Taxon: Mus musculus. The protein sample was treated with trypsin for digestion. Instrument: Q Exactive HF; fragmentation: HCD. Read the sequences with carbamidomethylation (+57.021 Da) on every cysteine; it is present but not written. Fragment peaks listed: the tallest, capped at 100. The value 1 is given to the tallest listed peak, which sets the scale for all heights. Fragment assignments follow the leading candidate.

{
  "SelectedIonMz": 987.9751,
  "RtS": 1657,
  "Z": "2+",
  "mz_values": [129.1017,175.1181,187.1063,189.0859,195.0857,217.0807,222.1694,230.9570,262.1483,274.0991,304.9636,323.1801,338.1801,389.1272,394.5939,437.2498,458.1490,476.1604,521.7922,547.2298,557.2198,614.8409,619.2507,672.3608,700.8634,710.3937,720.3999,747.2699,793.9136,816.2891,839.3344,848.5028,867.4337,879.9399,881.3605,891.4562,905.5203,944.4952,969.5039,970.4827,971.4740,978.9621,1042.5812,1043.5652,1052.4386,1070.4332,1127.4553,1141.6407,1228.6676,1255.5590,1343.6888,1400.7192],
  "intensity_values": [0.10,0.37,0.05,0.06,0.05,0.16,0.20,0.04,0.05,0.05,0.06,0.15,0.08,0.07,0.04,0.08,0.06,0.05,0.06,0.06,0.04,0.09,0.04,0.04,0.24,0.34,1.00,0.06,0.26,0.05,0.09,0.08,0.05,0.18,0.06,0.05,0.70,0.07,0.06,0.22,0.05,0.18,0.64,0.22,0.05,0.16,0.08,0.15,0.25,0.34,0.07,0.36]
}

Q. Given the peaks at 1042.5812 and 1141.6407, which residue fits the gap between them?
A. The match is valine (V): gap 99.0595, residue mass 99.0684.

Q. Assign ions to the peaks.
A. 175.1181 is y1, 338.1801 is y2, 437.2498 is y3, 720.3999 is y6, 848.5028 is y7, 905.5203 is y8, 1042.5812 is y9, 521.7922 is y9^2+, 1141.6407 is y10, 1228.6676 is y11, 614.8409 is y11^2+, 1343.6888 is y12, 672.3608 is y12^2+, 1400.7192 is y13, 700.8634 is y13^2+, 793.9136 is y15^2+, 879.9399 is y17^2+, 217.0807 is b2, 274.0991 is b3, 389.1272 is b4, 476.1604 is b5, 747.2699 is b8, 1070.4332 is b11, 1127.4553 is b12, 1255.5590 is b13, 458.1490 is b5-18, 557.2198 is b6-18, 816.2891 is b9-18, 1052.4386 is b11-18, 189.0859 is a2, 978.9621 is precursor-18^2+, 187.1063 is internal SV, 195.0857 is internal HG, 323.1801 is internal HGK

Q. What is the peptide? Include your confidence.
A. SEGDSVGDSVHGKPSVVYR, confident, 99%

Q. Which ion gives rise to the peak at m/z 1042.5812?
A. The peak at m/z 1042.5812 belongs to y9, i.e. the last 9 residues (HGKPSVVYR), charge 1+.

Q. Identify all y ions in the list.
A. y1, y2, y3, y6, y7, y8, y9, y10, y11, y12, y13, y15 and y17.

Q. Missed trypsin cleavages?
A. It has none.